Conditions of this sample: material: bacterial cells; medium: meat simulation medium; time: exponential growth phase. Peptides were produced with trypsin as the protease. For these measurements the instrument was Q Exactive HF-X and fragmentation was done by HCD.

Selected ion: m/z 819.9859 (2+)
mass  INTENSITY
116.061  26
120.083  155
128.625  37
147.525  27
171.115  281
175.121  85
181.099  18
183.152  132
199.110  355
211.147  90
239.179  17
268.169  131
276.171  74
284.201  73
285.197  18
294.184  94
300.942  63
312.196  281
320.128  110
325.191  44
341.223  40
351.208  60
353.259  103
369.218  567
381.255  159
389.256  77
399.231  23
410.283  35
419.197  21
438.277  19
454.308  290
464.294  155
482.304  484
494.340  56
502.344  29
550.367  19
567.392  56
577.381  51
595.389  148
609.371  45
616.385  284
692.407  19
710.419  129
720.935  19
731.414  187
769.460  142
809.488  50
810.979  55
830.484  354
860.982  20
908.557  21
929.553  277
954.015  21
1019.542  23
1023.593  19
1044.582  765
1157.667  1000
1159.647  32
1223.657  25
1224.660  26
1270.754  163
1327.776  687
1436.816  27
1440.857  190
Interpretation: TPIGIIDVVDNIITR
P(correct): 99%
Elemental formula: C73H127N19O23
Theoretical neutral mass: 1637.9352 Da
Bond coverage: 14 of 14
Organism: Carnobacterium maltaromaticum
Order taken from the database: none
Ion assignments:
mz,ion
175.121,y1
276.171,y2
389.256,y3
502.344,y4
616.385,y5
731.414,y6
830.484,y7
929.553,y8
1044.582,y9
1157.667,y10
1270.754,y11
1327.776,y12
1440.857,y13
720.935,y13^2
769.460,y14^2
199.110,b2
312.196,b3
369.218,b4
482.304,b5
595.389,b6
710.419,b7
809.488,b8
908.557,b9
1023.593,b10
181.099,b2-18
294.184,b3-18
351.208,b4-18
464.294,b5-18
577.381,b6-18
692.407,b7-18
171.115,a2
284.201,a3
341.223,a4
454.308,a5
567.392,a6
810.979,precursor-18^2
183.152,int(PI-28)
211.147,int(PI)
268.169,int(PIG)
381.255,int(PIGI)
399.231,int(GIID)
494.340,int(PIGII)
609.371,int(PIGIID)